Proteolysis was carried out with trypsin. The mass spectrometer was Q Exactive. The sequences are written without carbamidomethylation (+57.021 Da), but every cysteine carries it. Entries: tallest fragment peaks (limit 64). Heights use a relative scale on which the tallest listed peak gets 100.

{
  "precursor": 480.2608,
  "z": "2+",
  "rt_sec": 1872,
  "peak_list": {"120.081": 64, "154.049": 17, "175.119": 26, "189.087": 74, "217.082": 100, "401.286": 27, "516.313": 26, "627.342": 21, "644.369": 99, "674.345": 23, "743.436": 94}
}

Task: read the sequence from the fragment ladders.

Precursor: m/z 480.2608; charge: 2+; neutral mass: 958.507 Da.

Take water plus a proton (19.018) as the start and read the y series from the C-terminus:
y1 175.119: +156.101 = R
y3 401.286: +226.167 = a gap consistent with L/I + L/I
y4 516.313: +115.027 = D
y5 644.369: +128.056 = Q
y6 743.436: +99.067 = V
Going from the last y ion to the whole peptide (MH+): 216.08 = a gap that may be D + T, or E + S (this step gives no order)

So far the sequence reads [216.08 Da]VQD[226.167 Da]R, with masses in place of the unread parts.

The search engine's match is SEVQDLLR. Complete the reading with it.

The gap of 216.08 is SE, calculated 216.075.
The gap of 226.167 is LL, calculated 226.168.
The peptide's calculated mass is 958.508 Da.

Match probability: 99%
Fragment annotation: 175.119 (y1); 401.286 (y3); 516.313 (y4); 644.369 (y5); 743.436 (y6); 217.082 (b2); 627.342 (y5-NH3); 189.087 (a2)